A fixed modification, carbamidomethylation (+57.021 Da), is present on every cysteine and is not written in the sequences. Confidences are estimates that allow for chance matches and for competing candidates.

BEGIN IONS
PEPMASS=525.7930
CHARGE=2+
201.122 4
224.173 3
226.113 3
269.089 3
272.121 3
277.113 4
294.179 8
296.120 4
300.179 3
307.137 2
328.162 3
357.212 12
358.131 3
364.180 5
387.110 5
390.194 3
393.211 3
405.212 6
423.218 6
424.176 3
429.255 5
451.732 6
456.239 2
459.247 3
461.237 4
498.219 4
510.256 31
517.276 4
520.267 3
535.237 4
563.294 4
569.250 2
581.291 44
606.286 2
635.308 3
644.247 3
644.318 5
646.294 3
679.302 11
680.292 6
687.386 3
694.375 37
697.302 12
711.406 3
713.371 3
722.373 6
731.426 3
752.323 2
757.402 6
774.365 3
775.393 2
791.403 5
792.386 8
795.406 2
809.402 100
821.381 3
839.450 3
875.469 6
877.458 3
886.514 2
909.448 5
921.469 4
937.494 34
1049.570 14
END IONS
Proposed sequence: LKDIASEFK
Chance of being right: 99%
Mods: none
Theoretical neutral mass: 1049.5757 Da
Precursor mass error: -4.1 ppm
Protein: Atlastin-3 (Atl3, Q91YH5)
Taxon: Mus musculus
Measured neutral mass: 1049.571 Da
Residues whose order the peaks leave open: F8-K9
Peak assignments: 809.402 y7; 581.291 y5; 694.375 y6; 937.494 y8; 510.256 y4; 357.212 b3; 294.179 y2; 792.386 y7-NH3; 757.402 b7; 423.218 y3; 405.212 y3-H2O; 791.403 y7-H2O; 517.276 parent-NH3^2+; 224.173 b2-H2O

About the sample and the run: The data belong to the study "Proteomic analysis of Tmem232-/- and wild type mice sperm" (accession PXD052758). The sample originates from Mus musculus. Recorded for this sample: material: sperm from caudal epididymis; time: 8 weeks old; multiplexed genotypes: Tmem232 knockout and wild type. The digestion used trypsin. MS/MS acquired on timsTOF Pro. Peaks come from MaxQuant's processed lists, in which most multiply charged fragments are given as 1+.